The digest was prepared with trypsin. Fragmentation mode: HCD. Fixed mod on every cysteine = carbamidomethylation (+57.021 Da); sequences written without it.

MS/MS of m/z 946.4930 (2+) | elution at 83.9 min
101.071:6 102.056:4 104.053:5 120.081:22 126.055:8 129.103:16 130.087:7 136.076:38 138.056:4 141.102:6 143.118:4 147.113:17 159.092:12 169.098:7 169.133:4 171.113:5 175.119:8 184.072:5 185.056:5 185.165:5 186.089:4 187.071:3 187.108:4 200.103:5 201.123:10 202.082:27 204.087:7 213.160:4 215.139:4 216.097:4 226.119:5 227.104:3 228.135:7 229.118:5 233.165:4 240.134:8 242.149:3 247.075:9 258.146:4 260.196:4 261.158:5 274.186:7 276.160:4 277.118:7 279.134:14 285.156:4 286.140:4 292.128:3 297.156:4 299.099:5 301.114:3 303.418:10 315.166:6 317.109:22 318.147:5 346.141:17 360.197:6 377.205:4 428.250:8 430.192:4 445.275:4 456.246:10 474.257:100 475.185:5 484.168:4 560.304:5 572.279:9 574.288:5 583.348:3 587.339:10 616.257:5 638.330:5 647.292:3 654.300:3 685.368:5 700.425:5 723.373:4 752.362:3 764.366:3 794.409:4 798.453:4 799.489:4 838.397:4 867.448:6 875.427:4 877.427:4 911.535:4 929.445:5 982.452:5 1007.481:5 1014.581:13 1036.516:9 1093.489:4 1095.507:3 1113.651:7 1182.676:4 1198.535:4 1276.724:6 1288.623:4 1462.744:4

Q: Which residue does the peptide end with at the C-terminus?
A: Lysine [K].

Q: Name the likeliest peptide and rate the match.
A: NSDLGEYVSQVLIPTEK
Conf.: 99%

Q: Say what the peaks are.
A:
y(1): 147.11
y(2): 276.16
y(3): 377.21
y(4): 474.26
y(5): 587.34
y(6): 700.43
y(7): 799.49
y(9): 1014.58
y(10): 1113.65
y(11): 1276.72
b(2): 202.08
b(3): 317.11
b(4): 430.19
b(6): 616.26
b(10): 1093.49
y(1)-H2O: 129.10
y(1)-NH3: 130.09
y(2)-H2O: 258.15
y(4)-H2O: 456.25
y(13)-NH3++: 723.37
b(2)-H2O: 184.07
b(2)-NH3: 185.06
b(3)-H2O: 299.10
b(12)-NH3: 1288.62
internal LG-CO: 143.12
internal VS-H2O: 169.10
internal LG: 171.11
internal VL-CO: 185.17
internal GE: 187.07
internal VS: 187.11
internal DL-CO: 201.12
internal VL: 213.16
internal SQ: 216.10
internal QV: 228.14
internal DL: 229.12
internal DLG: 286.14
internal VSQ-H2O: 297.16
internal VSQ: 315.17
internal SQVL: 428.25
Q immonium: 101.07
E immonium: 102.06
Y immonium: 136.08